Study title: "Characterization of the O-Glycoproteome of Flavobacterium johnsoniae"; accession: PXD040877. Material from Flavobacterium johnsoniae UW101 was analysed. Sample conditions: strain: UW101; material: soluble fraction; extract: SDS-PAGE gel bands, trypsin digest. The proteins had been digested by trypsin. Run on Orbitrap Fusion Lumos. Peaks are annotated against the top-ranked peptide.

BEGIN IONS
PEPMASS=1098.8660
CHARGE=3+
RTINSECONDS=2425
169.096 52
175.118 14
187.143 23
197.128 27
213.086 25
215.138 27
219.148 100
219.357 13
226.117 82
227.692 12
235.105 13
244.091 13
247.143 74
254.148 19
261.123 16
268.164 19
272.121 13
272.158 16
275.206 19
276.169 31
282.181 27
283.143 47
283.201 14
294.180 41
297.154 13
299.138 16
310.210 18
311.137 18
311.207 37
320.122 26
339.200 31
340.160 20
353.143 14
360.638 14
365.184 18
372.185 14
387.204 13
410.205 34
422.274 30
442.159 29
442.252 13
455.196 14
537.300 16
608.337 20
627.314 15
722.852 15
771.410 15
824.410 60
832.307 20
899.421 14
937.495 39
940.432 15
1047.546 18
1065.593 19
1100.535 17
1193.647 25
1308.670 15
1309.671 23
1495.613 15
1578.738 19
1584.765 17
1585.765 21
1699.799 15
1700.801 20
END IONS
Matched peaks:
275.21,y2
422.27,y3
537.30,y4
608.34,y5
824.41,y7
937.50,y8
1065.59,y9
1193.65,y10
1308.67,y11
1699.80,y14
215.14,b2
197.13,b2-H2O
310.21,b3-H2O
187.14,a2
226.12,internal-GPA
254.15,internal-TLG-H2O
268.16,internal-LGP
272.16,internal-TLG
282.18,internal-PAI
339.20,internal-LGPA
372.19,internal-DQK
442.16,internal-YYD
1309.67,y11 isotope
1700.80,y14 isotope
Proposed sequence: LTLGPAIANGFYYDVDFEDQKISEADFKK
Estimated confidence: high
Modified residues: none
Share of listed intensity explained: 40%
Cleavages seen: 11 of 28
Protein match: Threonine--tRNA ligase (thrS, A5FP01)
Protein positions: 92-120
Protein's organism: Flavobacterium johnsoniae
Residues the ladder does not order: L1-T2, L3-V15, D16-E18, S23-E24